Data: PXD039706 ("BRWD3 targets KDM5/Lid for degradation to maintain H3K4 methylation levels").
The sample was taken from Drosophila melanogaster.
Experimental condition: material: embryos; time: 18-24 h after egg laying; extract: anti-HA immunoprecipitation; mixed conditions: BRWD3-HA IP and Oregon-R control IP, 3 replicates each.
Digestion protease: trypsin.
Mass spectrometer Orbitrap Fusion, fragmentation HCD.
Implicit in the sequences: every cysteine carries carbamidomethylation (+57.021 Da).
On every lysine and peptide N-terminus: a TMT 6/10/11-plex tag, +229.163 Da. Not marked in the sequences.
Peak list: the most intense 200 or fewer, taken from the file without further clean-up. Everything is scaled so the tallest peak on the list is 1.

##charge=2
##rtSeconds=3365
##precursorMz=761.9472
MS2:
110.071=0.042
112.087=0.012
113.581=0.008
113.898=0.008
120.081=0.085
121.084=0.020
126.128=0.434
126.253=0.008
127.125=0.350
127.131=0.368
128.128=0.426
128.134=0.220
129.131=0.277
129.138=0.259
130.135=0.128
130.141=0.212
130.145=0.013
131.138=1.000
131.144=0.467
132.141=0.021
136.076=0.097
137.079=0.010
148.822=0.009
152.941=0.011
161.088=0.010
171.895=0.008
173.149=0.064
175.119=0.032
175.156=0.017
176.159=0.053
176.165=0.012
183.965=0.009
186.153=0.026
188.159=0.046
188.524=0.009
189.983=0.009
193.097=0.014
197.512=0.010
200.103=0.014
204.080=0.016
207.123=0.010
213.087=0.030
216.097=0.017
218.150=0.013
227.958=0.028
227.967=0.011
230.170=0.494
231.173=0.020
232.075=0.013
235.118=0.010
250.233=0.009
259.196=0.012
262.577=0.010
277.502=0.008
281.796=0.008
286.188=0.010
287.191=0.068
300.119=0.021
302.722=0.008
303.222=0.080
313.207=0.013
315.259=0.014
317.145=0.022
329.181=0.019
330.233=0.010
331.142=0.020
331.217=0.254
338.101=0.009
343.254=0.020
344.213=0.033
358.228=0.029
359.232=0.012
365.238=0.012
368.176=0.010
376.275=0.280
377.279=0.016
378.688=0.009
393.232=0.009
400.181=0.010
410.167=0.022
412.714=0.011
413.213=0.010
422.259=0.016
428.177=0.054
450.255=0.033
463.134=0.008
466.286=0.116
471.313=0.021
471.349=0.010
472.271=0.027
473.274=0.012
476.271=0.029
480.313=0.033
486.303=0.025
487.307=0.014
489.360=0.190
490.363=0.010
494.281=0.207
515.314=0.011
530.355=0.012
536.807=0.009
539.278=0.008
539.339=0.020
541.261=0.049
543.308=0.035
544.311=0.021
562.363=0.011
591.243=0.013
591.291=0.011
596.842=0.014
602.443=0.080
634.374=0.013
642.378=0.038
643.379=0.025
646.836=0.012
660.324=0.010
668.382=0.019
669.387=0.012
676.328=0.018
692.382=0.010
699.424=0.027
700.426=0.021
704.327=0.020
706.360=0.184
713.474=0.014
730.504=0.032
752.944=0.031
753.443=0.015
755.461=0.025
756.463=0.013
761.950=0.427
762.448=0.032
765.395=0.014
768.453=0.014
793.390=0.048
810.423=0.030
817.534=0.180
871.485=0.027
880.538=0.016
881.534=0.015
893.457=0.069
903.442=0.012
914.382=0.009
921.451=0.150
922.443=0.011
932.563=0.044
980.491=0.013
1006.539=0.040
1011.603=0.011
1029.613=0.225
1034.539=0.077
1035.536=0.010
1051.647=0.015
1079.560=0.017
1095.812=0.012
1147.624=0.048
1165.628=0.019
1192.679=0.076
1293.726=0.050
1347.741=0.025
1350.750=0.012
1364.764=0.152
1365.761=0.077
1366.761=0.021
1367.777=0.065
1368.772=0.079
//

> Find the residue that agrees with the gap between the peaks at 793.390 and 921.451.
The gap equals 128.061 and corresponds to glutamine (Q), which has a residue mass of 128.059.

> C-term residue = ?
Lysine (K).

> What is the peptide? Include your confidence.
TYPDSQIIK (99%)

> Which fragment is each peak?
376.275 -> y(1), 489.360 -> y(2), 602.443 -> y(3), 730.504 -> y(4), 817.534 -> y(5), 932.563 -> y(6), 1029.613 -> y(7), 515.314 -> y(7) 2+, 1192.679 -> y(8), 596.842 -> y(8) 2+, 331.217 -> b(1), 494.281 -> b(2), 706.360 -> b(4), 793.390 -> b(5), 921.451 -> b(6), 1034.539 -> b(7), 1147.624 -> b(8), 471.349 -> y(2)-H2O, 713.474 -> y(4)-NH3, 1011.603 -> y(7)-H2O, 476.271 -> b(2)-H2O, 903.442 -> b(6)-H2O, 303.222 -> a(1), 466.286 -> a(2), 765.395 -> a(5), 893.457 -> a(6), 1006.539 -> a(7), 752.944 -> p-H2O 2+, 761.950 -> p 2+, 213.087 -> int. PD, 216.097 -> int. SQ, 300.119 -> int. PDS, 329.181 -> int. SQI, 428.177 -> int. PDSQ, 541.261 -> int. PDSQI, 136.076 -> immonium Y, 230.170 -> intact tag, 126.128 -> reporter ion, 127.125 -> reporter ion, 127.131 -> reporter ion, 128.128 -> reporter ion, 128.134 -> reporter ion, 129.131 -> reporter ion, 129.138 -> reporter ion, 130.135 -> reporter ion, 130.141 -> reporter ion, 130.145 -> reporter ion, 131.138 -> reporter ion, 131.144 -> reporter ion, 132.141 -> reporter ion isotope, 137.079 -> immonium Y isotope, 231.173 -> intact tag isotope, 377.279 -> y(1) isotope, 490.363 -> y(2) isotope, 753.443 -> p-H2O 2+ isotope, 762.448 -> p 2+ isotope, 1035.536 -> b(7) isotope

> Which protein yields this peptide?
Terribly reduced optic lobes, isoform BD (trol, A0ACD4DAU3), residues 1342 to 1350.

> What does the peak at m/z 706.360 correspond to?
m/z 706.360: b(4), the first 4 residues (TYPD), charge 1+.

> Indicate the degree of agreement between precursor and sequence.
A theoretical m/z of 761.9477 puts the error at -0.7 ppm.